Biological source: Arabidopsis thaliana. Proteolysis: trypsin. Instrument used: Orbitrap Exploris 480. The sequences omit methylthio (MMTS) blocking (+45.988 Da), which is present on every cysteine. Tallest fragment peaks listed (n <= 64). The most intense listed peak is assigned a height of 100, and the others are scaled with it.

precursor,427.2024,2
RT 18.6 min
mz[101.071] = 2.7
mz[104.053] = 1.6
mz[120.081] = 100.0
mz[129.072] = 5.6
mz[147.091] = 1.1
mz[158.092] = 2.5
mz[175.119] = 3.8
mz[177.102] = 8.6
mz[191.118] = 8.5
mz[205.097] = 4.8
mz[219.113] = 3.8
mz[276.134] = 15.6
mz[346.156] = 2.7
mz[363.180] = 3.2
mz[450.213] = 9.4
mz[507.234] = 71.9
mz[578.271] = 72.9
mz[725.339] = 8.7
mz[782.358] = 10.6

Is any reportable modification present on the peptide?
No.

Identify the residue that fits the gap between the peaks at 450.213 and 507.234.
The match is glycine (G): gap 57.021, residue mass 57.021.

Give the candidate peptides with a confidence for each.
AGFAGSMGR (prob. 99%)

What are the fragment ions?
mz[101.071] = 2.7 [a2]
mz[104.053] = 1.6 [imm M]
mz[120.081] = 100.0 [imm F]
mz[129.072] = 5.6 [?]
mz[147.091] = 1.1 [?]
mz[158.092] = 2.5 [y1-NH3]
mz[175.119] = 3.8 [y1]
mz[177.102] = 8.6 [internal-GF-CO]
mz[191.118] = 8.5 [internal-FA-CO]
mz[205.097] = 4.8 [internal-GF]
mz[219.113] = 3.8 [internal-FA]
mz[276.134] = 15.6 [b3]
mz[346.156] = 2.7 [y3-NH3]
mz[363.180] = 3.2 [y3]
mz[450.213] = 9.4 [y4]
mz[507.234] = 71.9 [y5]
mz[578.271] = 72.9 [y6]
mz[725.339] = 8.7 [y7]
mz[782.358] = 10.6 [y8]

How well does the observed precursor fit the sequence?
Taking 427.2029 as the calculated m/z, the error equals -1.1 ppm.

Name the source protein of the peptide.
Lectin-like protein At3g16530 (At3g16530, Q9LK72), residues 249 to 257 (not unique: other genes encoding it, 5).

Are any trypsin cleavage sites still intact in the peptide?
Zero missed sites.